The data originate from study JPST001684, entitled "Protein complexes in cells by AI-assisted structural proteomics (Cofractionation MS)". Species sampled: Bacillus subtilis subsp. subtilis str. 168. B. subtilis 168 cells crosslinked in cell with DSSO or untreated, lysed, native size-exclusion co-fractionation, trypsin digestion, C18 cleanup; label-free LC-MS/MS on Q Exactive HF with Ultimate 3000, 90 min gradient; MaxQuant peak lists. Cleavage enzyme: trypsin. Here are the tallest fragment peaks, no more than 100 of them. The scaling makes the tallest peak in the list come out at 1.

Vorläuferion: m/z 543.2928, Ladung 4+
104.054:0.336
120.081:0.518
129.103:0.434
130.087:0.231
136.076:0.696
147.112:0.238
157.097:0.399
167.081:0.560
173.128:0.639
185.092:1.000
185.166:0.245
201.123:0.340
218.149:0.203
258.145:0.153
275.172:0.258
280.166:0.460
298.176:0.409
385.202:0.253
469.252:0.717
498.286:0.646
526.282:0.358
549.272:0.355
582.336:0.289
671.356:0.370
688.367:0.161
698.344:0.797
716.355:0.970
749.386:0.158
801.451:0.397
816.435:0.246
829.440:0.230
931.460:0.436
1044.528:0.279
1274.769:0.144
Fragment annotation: M immonium at 104.054, y1-18 at 129.103, y1-17 at 130.087, Y immonium at 136.076, y1 at 147.112, int PS-28 at 157.097, int PS-18 at 167.081, int SL-28 at 173.128, int PS at 185.092, int SL at 201.123, y2-17 at 258.145, y2 at 275.172, int SLP-18 at 280.166, int SLP at 298.176, b3 at 385.202, y4 at 469.252, b4 at 498.286, int PSILD at 526.282, y5 at 582.336, y12(2+) at 671.356, b6-18 at 698.344, b6 at 716.355, a7 at 801.451, y7 at 816.435, b7 at 829.440, y8 at 931.460
Likeliest peptide: RPMLMSLPSILDAYIGHQK (0.99)
Calculated monoisotopic mass: 2169.1439 Da | Error: -0.8 ppm | Share of listed intensity explained: 85% | Backbone bonds with an ion: 10 of 18 | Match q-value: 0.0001 | Organism: Bacillus subtilis | Neutral mass: 2169.142 Da | Order not fixed by the main ion series: R1-M3, M5-S6, P8-L11, A13-Y14, G16-H17